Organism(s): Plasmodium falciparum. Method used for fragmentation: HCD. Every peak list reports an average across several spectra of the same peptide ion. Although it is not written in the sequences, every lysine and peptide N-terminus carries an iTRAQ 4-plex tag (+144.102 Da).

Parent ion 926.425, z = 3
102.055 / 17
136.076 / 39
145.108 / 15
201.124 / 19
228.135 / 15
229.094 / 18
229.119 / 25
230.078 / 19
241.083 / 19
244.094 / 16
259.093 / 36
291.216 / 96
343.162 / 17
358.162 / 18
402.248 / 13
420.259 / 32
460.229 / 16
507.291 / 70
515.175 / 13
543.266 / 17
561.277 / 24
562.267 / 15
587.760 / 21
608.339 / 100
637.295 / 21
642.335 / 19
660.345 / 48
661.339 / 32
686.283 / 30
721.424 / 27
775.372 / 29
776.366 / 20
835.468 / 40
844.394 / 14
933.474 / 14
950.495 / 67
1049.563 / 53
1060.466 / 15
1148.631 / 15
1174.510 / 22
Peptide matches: {"NSNTVDS[+79.9663]SENVEEVVDNLTSEK": "moderate", "NSNTVDSS[+79.9663]ENVEEVVDNLTSEK": "very weak"}
These differ only in where the modification sits.
Labelled peaks, taking the likeliest candidate: 608.339 = y4 | 291.216 = y1 | 507.291 = y3 | 950.495 = y7 | 1049.563 = y8 | 660.345 = b5 | 835.468 = y6 | 259.093 = int(EE) | 661.339 = b5 iso1 | 420.259 = y2 | 775.372 = b6 | 721.424 = y5 | 229.119 = int(VE) | 561.277 = b4 | 1174.510 = b10-98 | 776.366 = b6 iso1 | 230.078 = int(DN) | 241.083 = int(EE-18) | 642.335 = b5-18 | 201.124 = int(TV) | 358.162 = int(VEE) | 102.055 = immonium E | 343.162 = int(ENV) | 543.266 = b4-18 | 244.094 = int(EN) | 460.229 = b3 | 1060.466 = b9-98 | 1148.631 = y9 | 228.135 = int(NL) | 145.108 = whole tag | 844.394 = b7-98 | 933.474 = y7-17 | 402.248 = y2-18